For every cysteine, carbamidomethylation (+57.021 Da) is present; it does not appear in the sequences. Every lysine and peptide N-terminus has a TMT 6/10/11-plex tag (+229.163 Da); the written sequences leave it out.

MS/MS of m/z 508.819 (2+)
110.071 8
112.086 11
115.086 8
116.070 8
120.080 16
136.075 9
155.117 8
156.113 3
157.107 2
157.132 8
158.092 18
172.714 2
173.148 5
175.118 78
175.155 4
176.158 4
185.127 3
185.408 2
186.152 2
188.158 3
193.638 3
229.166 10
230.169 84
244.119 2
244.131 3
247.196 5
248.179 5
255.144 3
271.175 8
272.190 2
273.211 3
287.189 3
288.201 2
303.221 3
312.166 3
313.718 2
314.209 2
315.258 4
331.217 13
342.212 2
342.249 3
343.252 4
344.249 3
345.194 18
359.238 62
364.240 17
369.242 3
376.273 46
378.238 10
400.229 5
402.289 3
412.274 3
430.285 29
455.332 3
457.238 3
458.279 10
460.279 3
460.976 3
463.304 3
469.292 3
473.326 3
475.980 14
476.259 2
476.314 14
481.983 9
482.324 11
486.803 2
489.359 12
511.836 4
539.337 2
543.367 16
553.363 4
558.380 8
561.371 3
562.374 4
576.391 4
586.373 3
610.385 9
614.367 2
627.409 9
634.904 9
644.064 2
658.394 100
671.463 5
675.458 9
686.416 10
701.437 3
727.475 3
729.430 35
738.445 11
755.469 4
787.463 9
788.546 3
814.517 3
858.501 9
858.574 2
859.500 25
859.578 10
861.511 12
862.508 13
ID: TVLDAIR
Est. probability: 70%
Could also be: TVLDALR 25%
Measured neutral mass: 1015.623 Da
Assignments for the first candidate: 175.118 -> y1, 288.201 -> y2, 359.238 -> y3, 686.416 -> y6, 331.217 -> b1, 430.285 -> b2, 543.367 -> b3, 658.394 -> b4, 729.430 -> b5, 157.107 -> y1-H2O, 158.092 -> y1-NH3, 271.175 -> y2-NH3, 342.212 -> y3-NH3, 457.238 -> y4-NH3, 412.274 -> b2-H2O, 303.221 -> a1, 402.289 -> a2, 701.437 -> a5, 112.086 -> imm. R-NH3, 230.169 -> whole tag

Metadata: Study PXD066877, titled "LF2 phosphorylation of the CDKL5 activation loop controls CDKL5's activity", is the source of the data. Organism: Chlamydomonas reinhardtii. Sample details: method: TMT 6-plex, Q Exactive Plus. For digestion, trypsin was used. Fragmentation type: HCD.